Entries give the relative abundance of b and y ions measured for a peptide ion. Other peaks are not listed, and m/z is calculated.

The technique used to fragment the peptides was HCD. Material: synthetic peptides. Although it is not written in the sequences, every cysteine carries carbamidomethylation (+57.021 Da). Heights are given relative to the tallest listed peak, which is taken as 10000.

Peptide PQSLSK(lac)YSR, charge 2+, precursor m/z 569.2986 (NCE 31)
- mz[175.119] = 10000 = y1
- mz[226.119] = 6763 = b2
- mz[262.151] = 651 = y2
- mz[313.151] = 1682 = b3
- mz[425.214] = 897 = y3
- mz[426.235] = 595 = b4
- mz[625.330] = 529 = y4
- mz[712.362] = 2542 = y5
- mz[825.446] = 2546 = y6
- mz[912.479] = 9355 = y7
- mz[1040.537] = 2433 = y8

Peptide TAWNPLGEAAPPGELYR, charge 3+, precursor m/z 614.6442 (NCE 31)
- mz[173.092] = 624 = b2
- mz[175.119] = 2996 = y1
- mz[338.182] = 185 = y2
- mz[359.171] = 433 = b3
- mz[367.695] = 2365 = y6(2+)
- mz[416.222] = 10000 = y7(2+)
- mz[473.214] = 1121 = b4
- mz[580.309] = 113 = y4
- mz[637.330] = 1501 = y5
- mz[683.351] = 600 = b6
- mz[685.359] = 146 = y13(2+)
- mz[734.383] = 5137 = y6
- mz[740.373] = 468 = b7
- mz[742.381] = 410 = y14(2+)
- mz[831.436] = 7241 = y7
- mz[869.415] = 1527 = b8
- mz[902.473] = 936 = y8
- mz[940.452] = 804 = b9
- mz[973.510] = 432 = y9
- mz[1011.489] = 323 = b10
- mz[1102.553] = 74 = y10
- mz[1159.574] = 804 = y11

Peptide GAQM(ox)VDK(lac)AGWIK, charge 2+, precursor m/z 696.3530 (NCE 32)
- mz[129.066] = 1281 = b2
- mz[147.113] = 10000 = y1
- mz[257.124] = 1276 = b3
- mz[260.197] = 8032 = y2
- mz[404.160] = 663 = b4
- mz[445.243] = 162 = y7(2+)
- mz[446.276] = 165 = y3
- mz[494.777] = 84 = y8(2+)
- mz[503.298] = 653 = y4
- mz[568.294] = 1466 = y9(2+)
- mz[574.335] = 488 = y5
- mz[774.451] = 887 = y6
- mz[889.478] = 1752 = y7
- mz[946.430] = 42 = b9
- mz[988.546] = 792 = y8
- mz[1135.582] = 602 = y9
- mz[1245.593] = 55 = b11
- mz[1263.640] = 141 = y10

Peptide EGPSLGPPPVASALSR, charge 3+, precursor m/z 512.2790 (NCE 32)
- mz[175.119] = 9761 = y1
- mz[187.071] = 820 = b2
- mz[262.151] = 264 = y2
- mz[284.124] = 861 = b3
- mz[371.156] = 815 = b4
- mz[375.235] = 1028 = y3
- mz[446.272] = 138 = y4
- mz[449.261] = 427 = y9(2+)
- mz[484.240] = 10000 = b5
- mz[604.341] = 334 = y6
- mz[638.314] = 3137 = b7
- mz[832.420] = 343 = b9

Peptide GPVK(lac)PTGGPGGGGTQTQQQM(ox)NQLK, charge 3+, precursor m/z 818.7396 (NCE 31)
- mz[147.113] = 3801 = y1
- mz[155.081] = 2401 = b2
- mz[254.150] = 2876 = b3
- mz[260.197] = 2849 = y2
- mz[355.198] = 509 = b7(2+)
- mz[388.255] = 1003 = y3
- mz[389.200] = 101 = y6(2+)
- mz[432.235] = 87 = b9(2+)
- mz[453.229] = 745 = y7(2+)
- mz[454.266] = 10000 = b4
- mz[460.745] = 508 = b10(2+)
- mz[489.256] = 579 = b11(2+)
- mz[502.298] = 2400 = y4
- mz[517.258] = 208 = y8(2+)
- mz[517.767] = 395 = b12(2+)
- mz[551.319] = 218 = b5
- mz[567.782] = 212 = y9(2+)
- mz[596.801] = 464 = b14(2+)
- mz[649.334] = 2172 = y5
- mz[652.366] = 1346 = b6
- mz[682.335] = 135 = y11(2+)
- mz[709.388] = 846 = b7
- mz[711.355] = 1021 = b16(2+)
- mz[766.409] = 2754 = b8
- mz[767.868] = 266 = y14(2+)
- mz[775.384] = 524 = b17(2+)
- mz[777.392] = 2644 = y6
- mz[844.905] = 1063 = y16(2+)
- mz[863.462] = 233 = b9
- mz[873.415] = 149 = y17(2+)
- mz[901.926] = 54 = y18(2+)
- mz[903.442] = 469 = b19(2+)
- mz[905.451] = 2942 = y7
- mz[920.484] = 1203 = b10
- mz[952.450] = 851 = y19(2+)
- mz[976.960] = 56 = b20(2+)
- mz[977.505] = 481 = b11
- mz[1000.976] = 952 = y20(2+)
- mz[1033.510] = 1628 = y8
- mz[1034.526] = 1216 = b12
- mz[1091.548] = 970 = b13
- mz[1101.034] = 204 = y21(2+)
- mz[1134.557] = 2896 = y9
- mz[1192.596] = 872 = b14
- mz[1262.616] = 532 = y10
- mz[1320.654] = 860 = b15
- mz[1420.685] = 160 = y12
- mz[1421.702] = 162 = b16
- mz[1477.706] = 100 = y13
- mz[1534.728] = 40 = y14
- mz[1549.760] = 31 = b17
- mz[1591.749] = 27 = y15
- mz[1677.819] = 82 = b18
- mz[1802.845] = 44 = y18

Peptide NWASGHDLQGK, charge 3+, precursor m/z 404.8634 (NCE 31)
- mz[147.113] = 6177 = y1
- mz[204.134] = 5010 = y2
- mz[301.130] = 1713 = b2
- mz[332.193] = 607 = y3
- mz[349.185] = 4373 = y6(2+)
- mz[377.696] = 3826 = y7(2+)
- mz[421.212] = 7837 = y8(2+)
- mz[445.277] = 2046 = y4
- mz[456.730] = 10000 = y9(2+)
- mz[549.770] = 1472 = y10(2+)
- mz[560.304] = 5703 = y5
- mz[697.363] = 789 = y6
- mz[754.384] = 798 = y7
- mz[841.416] = 1125 = y8

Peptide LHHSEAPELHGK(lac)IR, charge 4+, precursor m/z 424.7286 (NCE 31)
- mz[175.119] = 10000 = y1
- mz[194.608] = 102 = b3(2+)
- mz[228.138] = 750 = y5(3+)
- mz[238.124] = 544 = b4(2+)
- mz[251.150] = 3782 = b2
- mz[288.203] = 1835 = y2
- mz[302.646] = 4226 = b5(2+)
- mz[338.164] = 3308 = b6(2+)
- mz[341.198] = 3220 = y8(3+)
- mz[341.703] = 3792 = y5(2+)
- mz[364.877] = 1842 = y9(3+)
- mz[398.245] = 2201 = y6(2+)
- mz[451.212] = 1241 = b8(2+)
- mz[475.241] = 1256 = b4
- mz[482.588] = 1086 = y12(3+)
- mz[488.319] = 181 = y3
- mz[507.754] = 404 = b9(2+)
- mz[511.293] = 3840 = y8(2+)
- mz[528.274] = 3987 = y13(3+)
- mz[545.341] = 3625 = y4
- mz[546.812] = 1730 = y9(2+)
- mz[604.284] = 1392 = b5
- mz[654.849] = 427 = y11(2+)
- mz[675.321] = 1523 = b6
- mz[682.399] = 3486 = y5
- mz[723.378] = 421 = y12(2+)
- mz[795.484] = 518 = y6
- mz[901.416] = 774 = b8
- mz[924.526] = 295 = y7
- mz[1021.579] = 199 = y8

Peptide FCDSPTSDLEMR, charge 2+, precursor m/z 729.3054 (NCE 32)
- mz[175.119] = 3718 = y1
- mz[306.159] = 2505 = y2
- mz[308.106] = 4458 = b2
- mz[423.133] = 3101 = b3
- mz[426.200] = 35 = y7(2+)
- mz[435.202] = 658 = y3
- mz[474.726] = 616 = y8(2+)
- mz[510.165] = 573 = b4
- mz[518.242] = 365 = y9(2+)
- mz[548.286] = 2808 = y4
- mz[663.313] = 1094 = y5
- mz[750.345] = 2086 = y6
- mz[851.393] = 3203 = y7
- mz[948.445] = 10000 = y8
- mz[1035.478] = 4946 = y9
- mz[1150.505] = 4209 = y10
- mz[1310.535] = 223 = y11